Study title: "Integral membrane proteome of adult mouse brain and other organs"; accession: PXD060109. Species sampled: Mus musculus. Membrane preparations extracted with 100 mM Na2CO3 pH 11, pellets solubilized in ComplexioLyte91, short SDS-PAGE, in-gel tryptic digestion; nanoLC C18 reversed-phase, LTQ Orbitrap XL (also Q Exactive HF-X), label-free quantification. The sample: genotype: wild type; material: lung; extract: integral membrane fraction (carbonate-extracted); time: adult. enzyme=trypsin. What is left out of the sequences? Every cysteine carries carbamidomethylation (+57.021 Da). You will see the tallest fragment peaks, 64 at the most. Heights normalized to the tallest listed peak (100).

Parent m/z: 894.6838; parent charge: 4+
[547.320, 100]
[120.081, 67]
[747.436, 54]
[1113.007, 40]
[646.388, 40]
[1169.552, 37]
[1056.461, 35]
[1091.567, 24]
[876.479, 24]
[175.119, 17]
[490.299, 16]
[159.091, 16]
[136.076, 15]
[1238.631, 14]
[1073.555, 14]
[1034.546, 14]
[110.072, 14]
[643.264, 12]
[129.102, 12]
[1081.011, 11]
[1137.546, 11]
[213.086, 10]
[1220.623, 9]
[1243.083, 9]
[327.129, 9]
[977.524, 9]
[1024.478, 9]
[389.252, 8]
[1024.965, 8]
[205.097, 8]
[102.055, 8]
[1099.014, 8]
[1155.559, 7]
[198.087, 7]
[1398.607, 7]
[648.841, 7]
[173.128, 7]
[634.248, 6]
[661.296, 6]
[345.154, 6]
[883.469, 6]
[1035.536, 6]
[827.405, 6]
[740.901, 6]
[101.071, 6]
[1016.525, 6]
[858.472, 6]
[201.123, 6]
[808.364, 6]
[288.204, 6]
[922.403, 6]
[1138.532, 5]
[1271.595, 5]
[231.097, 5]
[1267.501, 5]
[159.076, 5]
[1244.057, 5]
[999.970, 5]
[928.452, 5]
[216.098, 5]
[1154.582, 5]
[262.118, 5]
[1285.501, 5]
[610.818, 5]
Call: [Gln->pyro-Glu]-QDPLSHFNM[Oxidation]DTLLM[Oxidation]TTHNLLFGGTETVGTTLR - 0.99
Mods: cyclisation to pyroglutamate on the N-terminus, oxidation on M9 and oxidation on M14; Chemical formula: C155H243N41O52S2; Error: -0.3 ppm; Share of listed intensity explained: 81%; Bond coverage: 20 of 31; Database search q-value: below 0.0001; Order not shown by the fragments: D2-H6, M9-T11, L13-N18
Identified fragments:
547.320	y5
120.081	imm(F)
747.436	y7
1113.007	b19++
646.388	y6
1169.552	b20++
1056.461	b18++
1091.567	y11
876.479	y8
175.119	y1
490.299	y4
1238.631	y12
1073.555	y11-H2O
1034.546	y10
110.072	imm(H)
643.264	b11++
213.086	int(DP)
1220.623	y12-H2O
1243.083	b21++
977.524	y9
389.252	y3
205.097	int(FG)
102.055	imm(E)
1155.559	y31+++
198.087	int(GGT-H2O)
1398.607	b12
173.128	int(LS-CO)
634.248	b11-H2O++
661.296	b6
101.071	imm(Q)
1016.525	y10-H2O
201.123	int(LS)
808.364	b7
288.204	y2
922.403	b8
1271.595	b22++
231.097	int(TE)
1267.501	b11-H2O
159.076	int(GT)
216.098	int(GGT)
262.118	int(FN)
1285.501	b11
610.818	y12-H2O++